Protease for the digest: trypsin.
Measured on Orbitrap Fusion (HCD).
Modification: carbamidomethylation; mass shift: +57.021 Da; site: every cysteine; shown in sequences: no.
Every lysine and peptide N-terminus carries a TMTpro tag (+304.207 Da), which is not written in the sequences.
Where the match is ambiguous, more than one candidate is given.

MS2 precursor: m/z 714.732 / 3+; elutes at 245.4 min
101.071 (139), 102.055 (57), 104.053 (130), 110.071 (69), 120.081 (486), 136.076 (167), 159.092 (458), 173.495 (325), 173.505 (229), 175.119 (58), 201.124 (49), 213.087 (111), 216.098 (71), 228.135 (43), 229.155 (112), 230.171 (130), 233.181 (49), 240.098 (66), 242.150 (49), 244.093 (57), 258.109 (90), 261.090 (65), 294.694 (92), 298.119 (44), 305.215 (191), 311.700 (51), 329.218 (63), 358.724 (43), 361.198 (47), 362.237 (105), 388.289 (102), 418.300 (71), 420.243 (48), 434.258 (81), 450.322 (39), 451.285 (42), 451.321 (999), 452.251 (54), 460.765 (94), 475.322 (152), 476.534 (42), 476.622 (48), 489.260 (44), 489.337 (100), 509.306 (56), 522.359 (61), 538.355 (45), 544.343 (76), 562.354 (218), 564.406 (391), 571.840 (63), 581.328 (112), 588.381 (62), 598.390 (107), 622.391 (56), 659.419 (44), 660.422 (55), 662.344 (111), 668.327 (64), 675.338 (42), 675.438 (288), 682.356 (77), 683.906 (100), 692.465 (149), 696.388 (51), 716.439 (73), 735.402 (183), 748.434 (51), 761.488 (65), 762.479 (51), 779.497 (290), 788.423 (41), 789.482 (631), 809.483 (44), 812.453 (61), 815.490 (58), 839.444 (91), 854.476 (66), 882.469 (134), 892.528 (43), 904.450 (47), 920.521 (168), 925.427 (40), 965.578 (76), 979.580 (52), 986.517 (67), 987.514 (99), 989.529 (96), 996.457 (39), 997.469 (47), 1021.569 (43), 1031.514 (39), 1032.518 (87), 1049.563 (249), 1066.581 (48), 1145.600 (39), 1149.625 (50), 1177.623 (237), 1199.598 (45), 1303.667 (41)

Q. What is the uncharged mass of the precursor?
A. By the relation M = (m/z − 1.00728) × 3, M is 2141.174 Da.

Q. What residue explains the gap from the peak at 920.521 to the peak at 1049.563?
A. A residue mass of 129.043, that of glutamate (E), matches the observed gap of 129.042.

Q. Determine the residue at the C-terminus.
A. Residue: lysine (K).

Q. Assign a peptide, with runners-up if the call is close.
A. GISLNMEQWSQLK (99%)

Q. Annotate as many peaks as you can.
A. {"451.321": "y1+", "789.482": "b5+", "159.092": "immonium W", "564.406": "y2+", "779.497": "y4+", "675.438": "b4+", "1049.563": "b7+", "1177.623": "b8+", "562.354": "b3+", "305.215": "whole tag", "920.521": "b6+", "475.322": "b2+", "692.465": "y3+", "101.071": "immonium Q", "882.469": "y12-NH3++", "104.053": "immonium M", "362.237": "b1+", "258.109": "int(EQ)", "544.343": "b3-H2O+", "965.578": "y5+", "216.098": "int(SQ)", "240.098": "int(EQ-H2O)", "761.488": "y4-H2O+", "261.090": "int(ME)", "102.055": "immonium E", "1149.625": "a8+", "201.124": "int(IS)", "242.150": "int(QL)", "1021.569": "a7+", "228.135": "int(LN)", "892.528": "a6+"}
Likely interfering peptide: GFLGCFPDIIGAHK/3 at m/z 714.07, with b2+ 509.306, y2+ 588.381, b3+ 622.391, y3+ 659.419, y4+ 716.439, b5+ 839.444, b6+ 986.517